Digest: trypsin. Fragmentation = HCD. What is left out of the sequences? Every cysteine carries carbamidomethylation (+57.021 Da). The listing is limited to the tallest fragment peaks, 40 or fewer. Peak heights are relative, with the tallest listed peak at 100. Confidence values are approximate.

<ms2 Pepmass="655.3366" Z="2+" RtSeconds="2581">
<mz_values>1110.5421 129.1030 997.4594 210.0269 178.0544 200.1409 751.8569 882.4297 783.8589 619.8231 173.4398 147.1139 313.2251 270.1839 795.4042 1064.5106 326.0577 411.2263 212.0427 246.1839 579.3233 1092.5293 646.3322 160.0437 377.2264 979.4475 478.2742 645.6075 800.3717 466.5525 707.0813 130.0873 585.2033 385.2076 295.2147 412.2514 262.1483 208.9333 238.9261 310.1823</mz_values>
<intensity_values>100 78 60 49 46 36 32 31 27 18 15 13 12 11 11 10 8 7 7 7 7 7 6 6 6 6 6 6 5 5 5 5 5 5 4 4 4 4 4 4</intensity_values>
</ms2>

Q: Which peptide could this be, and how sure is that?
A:
  AKLDSSETTMVK | 0.99

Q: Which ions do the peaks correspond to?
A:
147.1139: y1
246.1839: y2
377.2264: y3
478.2742: y4
579.3233: y5
795.4042: y7
882.4297: y8
997.4594: y9
1110.5421: y10
619.8231: y11 2+
200.1409: b2
313.2251: b3
1064.5106: b10
129.1030: y1-H2O
130.0873: y1-NH3
979.4475: y9-H2O
1092.5293: y10-H2O
295.2147: b3-H2O
411.2263: b4-NH3
646.3322: p-H2O 2+

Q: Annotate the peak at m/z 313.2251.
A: You are looking at b3 at m/z 313.2251, which corresponds to the first 3 residues (AKL), charge 1+.

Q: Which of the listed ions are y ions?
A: y1, y2, y3, y4, y5, y7, y8, y9, y10 and y11.

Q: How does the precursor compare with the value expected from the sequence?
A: m/z calculated: 655.3370. Resulting error: -0.7 ppm.